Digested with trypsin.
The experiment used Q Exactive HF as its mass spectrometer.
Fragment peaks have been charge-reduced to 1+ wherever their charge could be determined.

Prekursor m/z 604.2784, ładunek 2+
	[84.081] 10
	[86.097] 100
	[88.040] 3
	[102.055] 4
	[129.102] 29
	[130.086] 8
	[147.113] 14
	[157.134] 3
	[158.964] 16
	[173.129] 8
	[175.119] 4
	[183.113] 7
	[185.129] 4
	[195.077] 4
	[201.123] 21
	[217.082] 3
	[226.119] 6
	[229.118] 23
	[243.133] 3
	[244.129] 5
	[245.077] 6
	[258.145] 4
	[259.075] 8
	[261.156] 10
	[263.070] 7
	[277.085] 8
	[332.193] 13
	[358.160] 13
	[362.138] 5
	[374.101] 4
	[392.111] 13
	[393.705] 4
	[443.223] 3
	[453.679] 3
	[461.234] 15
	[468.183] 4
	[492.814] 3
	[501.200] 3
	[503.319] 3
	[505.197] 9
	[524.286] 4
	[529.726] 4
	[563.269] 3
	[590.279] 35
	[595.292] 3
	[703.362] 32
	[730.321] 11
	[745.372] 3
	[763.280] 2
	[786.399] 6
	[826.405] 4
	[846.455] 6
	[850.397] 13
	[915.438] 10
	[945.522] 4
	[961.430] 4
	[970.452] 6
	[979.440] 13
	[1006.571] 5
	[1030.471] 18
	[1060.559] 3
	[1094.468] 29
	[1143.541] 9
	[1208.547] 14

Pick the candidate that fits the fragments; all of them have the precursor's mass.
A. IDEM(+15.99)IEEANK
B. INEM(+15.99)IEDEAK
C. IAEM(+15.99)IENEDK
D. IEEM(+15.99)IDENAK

Candidate A: IDEM(+15.99)IEEANK.

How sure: 99%
Assignments: 84.08 [immonium K-NH3], 86.10 [immonium L/I], 88.04 [immonium D], 102.06 [immonium E], 129.10 [y1-H2O], 130.09 [y1-NH3], 147.11 [y1], 201.12 [a2], 217.08 [int. DE-CO], 229.12 [b2], 243.13 [int. IE], 244.13 [y2-NH3], 245.08 [int. DE], 259.08 [int. EM(+15.99)-H2O], 261.16 [y2], 277.09 [int. EM(+15.99)], 332.19 [y3], 358.16 [b3], 374.10 [int. DEM(+15.99)-H2O], 392.11 [int. DEM(+15.99)], 443.22 [y4-H2O], 461.23 [y4], 505.20 [b4], 590.28 [y5], 703.36 [y6], 786.40 [y7-CH4SO], 850.40 [y7], 915.44 [y8-CH4SO], 961.43 [y8-H2O], 979.44 [y8], 1030.47 [y9-CH4SO], 1094.47 [y9]